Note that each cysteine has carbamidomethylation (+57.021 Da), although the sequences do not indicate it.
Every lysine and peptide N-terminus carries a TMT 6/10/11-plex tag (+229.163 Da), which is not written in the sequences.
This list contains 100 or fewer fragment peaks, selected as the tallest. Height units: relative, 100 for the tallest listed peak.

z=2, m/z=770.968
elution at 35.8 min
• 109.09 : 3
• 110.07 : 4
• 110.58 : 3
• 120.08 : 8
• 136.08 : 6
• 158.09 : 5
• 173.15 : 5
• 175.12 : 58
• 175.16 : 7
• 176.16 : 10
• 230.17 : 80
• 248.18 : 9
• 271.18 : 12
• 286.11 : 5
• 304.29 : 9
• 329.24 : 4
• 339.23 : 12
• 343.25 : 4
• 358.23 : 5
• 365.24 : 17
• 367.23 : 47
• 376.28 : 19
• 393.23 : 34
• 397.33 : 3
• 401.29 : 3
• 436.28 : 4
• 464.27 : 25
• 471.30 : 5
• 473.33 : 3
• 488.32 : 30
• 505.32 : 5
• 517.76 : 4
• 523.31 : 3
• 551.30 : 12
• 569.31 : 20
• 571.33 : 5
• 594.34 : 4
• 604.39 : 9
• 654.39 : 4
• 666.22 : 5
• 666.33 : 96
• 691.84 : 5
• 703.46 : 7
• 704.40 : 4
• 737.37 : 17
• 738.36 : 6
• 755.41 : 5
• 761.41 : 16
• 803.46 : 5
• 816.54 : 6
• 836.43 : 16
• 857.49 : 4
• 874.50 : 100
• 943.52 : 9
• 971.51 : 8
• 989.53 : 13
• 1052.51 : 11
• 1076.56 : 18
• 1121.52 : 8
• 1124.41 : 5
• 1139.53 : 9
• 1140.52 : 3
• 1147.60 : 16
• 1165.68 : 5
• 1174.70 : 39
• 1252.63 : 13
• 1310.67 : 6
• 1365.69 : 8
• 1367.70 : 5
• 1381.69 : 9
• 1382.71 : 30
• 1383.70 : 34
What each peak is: y1 +K = 376.28, y2 +E = 505.32, y3 +V = 604.39, y4 +V = 703.46, y5 +L = 816.54, y8 +PNF = 1174.70, b1 +H = 367.23, a1 = 339.23, imm. H = 110.07, imm. F = 120.08, cleaved tag = 230.17
Likeliest peptide: HPNFLVVEK (near certain, 99%)
Modified residues: only the fixed ones
Theoretical neutral mass: 1539.9179 Da
Bonds covered: 6 of 8
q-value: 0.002
Neutral mass: 1539.921 Da
Residues the ladder does not order: P2-F4

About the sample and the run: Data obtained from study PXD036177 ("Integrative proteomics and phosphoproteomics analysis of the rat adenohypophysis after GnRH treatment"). The sample analysed here came from Rattus norvegicus. Recorded for this sample: material: adenohypophysis; multiplexed conditions: negative control and GnRH (gonadorelin) treated. Digestion of the proteins employed trypsin. The mass spectrometer used was Q Exactive HF, with HCD as the fragmentation method.